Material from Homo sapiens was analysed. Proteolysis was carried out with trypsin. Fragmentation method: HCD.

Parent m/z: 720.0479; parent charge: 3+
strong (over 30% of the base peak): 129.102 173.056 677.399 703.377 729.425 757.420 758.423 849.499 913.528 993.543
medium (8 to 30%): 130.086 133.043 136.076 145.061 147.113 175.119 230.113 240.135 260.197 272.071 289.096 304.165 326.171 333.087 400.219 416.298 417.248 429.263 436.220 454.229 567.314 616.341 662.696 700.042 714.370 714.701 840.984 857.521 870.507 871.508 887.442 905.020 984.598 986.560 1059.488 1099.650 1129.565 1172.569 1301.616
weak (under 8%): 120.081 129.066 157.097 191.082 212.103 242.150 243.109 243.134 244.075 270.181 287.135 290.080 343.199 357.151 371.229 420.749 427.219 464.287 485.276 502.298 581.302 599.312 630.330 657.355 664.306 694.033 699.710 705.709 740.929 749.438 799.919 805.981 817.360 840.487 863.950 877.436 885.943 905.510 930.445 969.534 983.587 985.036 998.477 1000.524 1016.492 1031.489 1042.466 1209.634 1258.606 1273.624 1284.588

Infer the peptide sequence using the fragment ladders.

Precursor neutral mass is 2157.122 Da (m/z 720.0479, charge state 3+).

y ladder from the C-terminus, baseline water + proton = 19.018:
y1 147.113: +128.095 = K
y2 260.197: +113.084 = L/I
y4 502.298: +242.101 = maybe N + Q; order not shown
y5 616.341: +114.043 = N
y6 729.425: +113.084 = L/I
y7 857.521: +128.096 = K
y8 986.560: +129.039 = E
y9 1099.650: +113.090 = L/I
Last y -> MH+ (whole peptide): 1058.48 = an unassigned stretch

Reading the b ions from the N-terminus, with a proton (1.007) as the start:
b ion 173.056: +172.049 = maybe D + G; order not shown
b ion 333.087: +160.031 = C(+57.02)
b ion 817.360: +484.273 = an unassigned stretch
b ion 930.445: +113.085 = L/I
b ion 1059.488: +129.043 = E
b ion 1172.569: +113.081 = L/I
b ion 1301.616: +129.047 = E

Combined: <gap 172.049>C(+57.02)<gap 484.273>LELEKLN<gap 242.101>LK. These steps give only the mass of each gap. L is written for L/I.

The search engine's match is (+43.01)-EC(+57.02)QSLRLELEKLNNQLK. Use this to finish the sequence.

- (+43.01)-E: calculated 172.048, observed 172.049
- QSLR: calculated 484.276, observed 484.273
- NQ: calculated 242.102, observed 242.101
The peptide's calculated mass is 2157.121 Da.

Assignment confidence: confident, 99%
Peak assignments: 147.11 is y1, 260.20 is y2, 502.30 is y4, 616.34 is y5, 729.43 is y6, 857.52 is y7, 429.26 is y7^2, 986.56 is y8, 1099.65 is y9, 749.44 is y12^2, 805.98 is y13^2, 849.50 is y14^2, 913.53 is y15^2, 993.54 is y16^2, 662.70 is y16^3, 173.06 is b1, 333.09 is b2, 817.36 is b6, 930.45 is b7, 1059.49 is b8, 1172.57 is b9, 1301.62 is b10, 885.94 is b14^2, 129.10 is y1-H2O, 130.09 is y1-NH3, 371.23 is y3-NH3, 485.28 is y4-NH3, 599.31 is y5-NH3, 840.49 is y7-NH3, 420.75 is y7-NH3^2, 969.53 is y8-NH3, 740.93 is y12-NH3^2, 840.98 is y14-NH3^2, 905.02 is y15-NH3^2, 985.04 is y16-NH3^2, 1042.47 is b8-NH3, 1284.59 is b10-NH3, 877.44 is b14-NH3^2, 145.06 is a1, 1031.49 is a8, 1273.62 is a10, 714.37 is prec-NH3^3, 357.15 is int. NNQ, 133.04 is imm. C(cam), 714.70 is prec-NH3^3 M+1